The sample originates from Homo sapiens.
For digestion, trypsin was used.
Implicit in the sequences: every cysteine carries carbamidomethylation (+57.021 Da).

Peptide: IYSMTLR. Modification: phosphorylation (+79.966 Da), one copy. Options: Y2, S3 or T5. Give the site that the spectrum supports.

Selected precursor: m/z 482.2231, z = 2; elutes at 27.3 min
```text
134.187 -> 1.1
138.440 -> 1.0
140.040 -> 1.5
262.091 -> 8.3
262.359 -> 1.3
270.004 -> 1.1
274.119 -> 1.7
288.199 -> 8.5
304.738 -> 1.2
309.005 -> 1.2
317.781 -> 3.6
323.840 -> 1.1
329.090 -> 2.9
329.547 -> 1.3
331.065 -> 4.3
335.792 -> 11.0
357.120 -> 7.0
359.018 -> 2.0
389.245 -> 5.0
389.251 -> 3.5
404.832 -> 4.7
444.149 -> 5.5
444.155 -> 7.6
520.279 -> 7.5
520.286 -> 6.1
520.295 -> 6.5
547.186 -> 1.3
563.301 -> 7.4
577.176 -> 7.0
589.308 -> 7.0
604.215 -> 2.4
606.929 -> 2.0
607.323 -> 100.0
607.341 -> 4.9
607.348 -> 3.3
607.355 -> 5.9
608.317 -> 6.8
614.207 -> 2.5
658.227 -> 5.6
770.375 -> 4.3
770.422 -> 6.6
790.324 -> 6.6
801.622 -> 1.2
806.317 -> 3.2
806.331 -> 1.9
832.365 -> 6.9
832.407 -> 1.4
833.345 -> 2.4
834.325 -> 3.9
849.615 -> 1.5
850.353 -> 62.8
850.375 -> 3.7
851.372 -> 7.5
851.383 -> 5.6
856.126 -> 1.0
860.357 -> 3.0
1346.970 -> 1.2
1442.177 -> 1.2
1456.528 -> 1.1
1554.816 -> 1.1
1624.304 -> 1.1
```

For b2 at 357.120 and y5 at 607.323, Y2 gives a match and placement on S3 gives none. b2 at 357.120, b3 at 444.155 and y5 at 607.323 can be matched with the modification on Y2, but not with it on T5. The modification lies on Y2, hence IY[Phospho]SMTLR.

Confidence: 99%
Peak labels: 288.199 = y2, 357.120 = b2, 389.251 = y3, 444.155 = b3, 520.295 = y4, 589.308 = y5-H2O, 607.323 = y5, 658.227 = b5-H2O, 850.353 = y6